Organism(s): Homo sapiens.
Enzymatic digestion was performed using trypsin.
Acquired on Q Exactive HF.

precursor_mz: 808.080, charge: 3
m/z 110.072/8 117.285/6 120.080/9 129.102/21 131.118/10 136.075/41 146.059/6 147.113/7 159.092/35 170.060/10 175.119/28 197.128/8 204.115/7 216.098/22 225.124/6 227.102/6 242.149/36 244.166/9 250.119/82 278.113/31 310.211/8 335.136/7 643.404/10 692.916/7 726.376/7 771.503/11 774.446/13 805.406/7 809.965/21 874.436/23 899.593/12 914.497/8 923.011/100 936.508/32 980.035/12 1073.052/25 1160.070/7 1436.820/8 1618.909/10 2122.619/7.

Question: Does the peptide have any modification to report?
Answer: No modification to report.

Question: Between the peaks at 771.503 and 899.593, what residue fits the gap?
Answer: Here the gap is 128.090, a match for lysine (K) with its residue mass of 128.095.

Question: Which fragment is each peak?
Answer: 175.119 is y1 +R | 643.404 is y5 | 771.503 is y6 +K | 899.593 is y7 +K | 692.916 is y11++ | 774.446 is y12++ +Y | 1618.909 is y13 +A | 809.965 is y13++ | 923.011 is y15++ +PE | 980.035 is y16++ +N | 1073.052 is y18++ +GE | 278.113 is b2 +NY | 335.136 is b3 +G | 914.497 is y15-NH3++ | 250.119 is a2 | 227.102 is int. PE | 136.075 is immonium Y

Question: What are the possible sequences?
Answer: NYGENPEAYNEELKKLELLR - very strong

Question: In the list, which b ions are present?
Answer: b2 and b3.